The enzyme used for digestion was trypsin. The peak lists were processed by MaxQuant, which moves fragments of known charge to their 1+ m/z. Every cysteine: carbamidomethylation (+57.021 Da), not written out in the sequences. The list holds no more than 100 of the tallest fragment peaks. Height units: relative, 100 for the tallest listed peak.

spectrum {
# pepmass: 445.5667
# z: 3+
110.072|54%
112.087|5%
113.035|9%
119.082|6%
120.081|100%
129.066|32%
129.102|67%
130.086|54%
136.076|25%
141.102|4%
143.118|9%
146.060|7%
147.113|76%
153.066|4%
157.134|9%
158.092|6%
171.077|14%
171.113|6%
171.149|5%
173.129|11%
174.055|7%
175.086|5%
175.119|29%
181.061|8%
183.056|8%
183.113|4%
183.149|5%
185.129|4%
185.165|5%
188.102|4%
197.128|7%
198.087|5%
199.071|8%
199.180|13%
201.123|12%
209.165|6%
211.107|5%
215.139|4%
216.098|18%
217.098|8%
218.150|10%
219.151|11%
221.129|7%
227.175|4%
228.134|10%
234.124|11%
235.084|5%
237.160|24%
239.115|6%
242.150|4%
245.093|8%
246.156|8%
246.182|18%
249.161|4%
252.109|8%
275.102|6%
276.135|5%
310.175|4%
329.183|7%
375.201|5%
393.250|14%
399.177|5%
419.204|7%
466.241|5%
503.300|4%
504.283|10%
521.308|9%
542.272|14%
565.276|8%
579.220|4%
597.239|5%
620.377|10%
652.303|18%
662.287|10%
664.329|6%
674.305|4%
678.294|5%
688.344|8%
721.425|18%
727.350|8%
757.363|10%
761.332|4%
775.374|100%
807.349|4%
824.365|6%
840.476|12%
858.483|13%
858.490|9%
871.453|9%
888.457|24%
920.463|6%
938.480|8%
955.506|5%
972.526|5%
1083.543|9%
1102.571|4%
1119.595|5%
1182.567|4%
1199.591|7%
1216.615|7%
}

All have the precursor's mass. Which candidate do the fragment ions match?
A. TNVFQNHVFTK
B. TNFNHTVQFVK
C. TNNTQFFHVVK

B, peptide TNFNHTVQFVK.

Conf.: 0.99
Peaks accounted for: y1 (147.113), y2 (246.182), y3 (393.250), y3^2 (197.128), y4 (521.308), y5 (620.377), y6 (721.425), y7 (858.483), y8 (972.526), y9 (1119.595), b2 (216.098), y1-H2O (129.102), y1-NH3 (130.086), y4-H2O (503.300), y4-NH3 (504.283), y7-H2O (840.476), y8-NH3 (955.506), y9-NH3 (1102.571), y10-NH3 (1216.615), b2-H2O (198.087), b2-NH3 (199.071), b5-NH3 (597.239), a2 (188.102), int. TVQ (329.183), int. VQF (375.201), int. FNH (399.177), int. HTVQ (466.241), imm(H) (110.072), imm(F) (120.081)